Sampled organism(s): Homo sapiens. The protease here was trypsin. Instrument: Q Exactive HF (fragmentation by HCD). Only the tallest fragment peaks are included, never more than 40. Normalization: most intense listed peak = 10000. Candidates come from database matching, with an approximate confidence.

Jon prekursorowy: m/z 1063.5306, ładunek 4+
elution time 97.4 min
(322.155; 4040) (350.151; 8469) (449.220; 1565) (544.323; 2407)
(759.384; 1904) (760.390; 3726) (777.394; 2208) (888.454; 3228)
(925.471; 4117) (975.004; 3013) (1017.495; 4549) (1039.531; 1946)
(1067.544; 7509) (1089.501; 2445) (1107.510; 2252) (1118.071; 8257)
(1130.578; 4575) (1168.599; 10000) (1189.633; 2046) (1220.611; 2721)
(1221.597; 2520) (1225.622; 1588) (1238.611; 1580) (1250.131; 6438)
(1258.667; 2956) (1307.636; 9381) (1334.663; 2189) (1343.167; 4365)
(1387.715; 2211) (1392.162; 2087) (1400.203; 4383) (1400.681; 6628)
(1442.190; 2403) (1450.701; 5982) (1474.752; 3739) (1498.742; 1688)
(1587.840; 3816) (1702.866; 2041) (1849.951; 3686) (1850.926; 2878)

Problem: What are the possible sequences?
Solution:
1. YWVNTLSSSSLLTNADYTTGQVFDLSEKLEQSEAQLGR - 99%

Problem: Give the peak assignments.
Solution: a2 322.155; b2 350.151; b3 449.220; y5 544.323; b6-H2O 759.384; y7 760.390; b6 777.394; y8 888.454; y16++ 925.471; y17++ 975.004; y9 1017.495; y19++ 1067.544; b10-H2O 1107.510; y20++ 1118.071; y10 1130.578; y21++ 1168.599; b11-H2O 1220.611; b11-NH3 1221.597; b11 1238.611; y22++ 1250.131; y11 1258.667; y23++ 1307.636; b12-NH3 1334.663; y24++ 1343.167; y12 1387.715; y26-NH3++ 1442.190; y26++ 1450.701; y13 1474.752; y27-NH3++ 1498.742; y14 1587.840; y15 1702.866; y16 1849.951

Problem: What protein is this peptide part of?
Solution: COP9 signalosome complex subunit 5 (COPS5, Q92905), residues 245 to 282.

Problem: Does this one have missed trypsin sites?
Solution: Cleavage did not occur after K28; the total is 1.